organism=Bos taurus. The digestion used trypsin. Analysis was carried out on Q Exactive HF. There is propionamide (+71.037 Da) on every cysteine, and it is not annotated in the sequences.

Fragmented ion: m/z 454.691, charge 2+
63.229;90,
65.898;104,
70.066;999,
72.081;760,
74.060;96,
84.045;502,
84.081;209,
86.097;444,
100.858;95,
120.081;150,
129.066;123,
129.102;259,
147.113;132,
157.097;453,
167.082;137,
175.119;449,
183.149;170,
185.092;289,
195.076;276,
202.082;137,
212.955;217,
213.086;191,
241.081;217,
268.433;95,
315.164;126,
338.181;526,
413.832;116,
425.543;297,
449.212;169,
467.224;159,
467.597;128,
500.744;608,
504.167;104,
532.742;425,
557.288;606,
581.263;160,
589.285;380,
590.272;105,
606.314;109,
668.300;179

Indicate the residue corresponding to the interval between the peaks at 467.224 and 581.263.
The step is 114.039; asparagine (N) has residue mass 114.043 and matches it.

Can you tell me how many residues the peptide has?
Residues: 7.

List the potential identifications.
[Gln->pyro-Glu]-QESNEYR
Estimated probability: 99%
Other candidates: none in contention

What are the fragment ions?
84.045 a1+ | 175.119 y1+ | 213.086 a2+ | 241.081 b2+ | 338.181 y2+ | 449.212 y3-H2O+ | 467.224 y3+ | 581.263 y4+ | 668.300 y5+

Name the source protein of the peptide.
Vimentin (VIM, P48616), residues 314 to 320.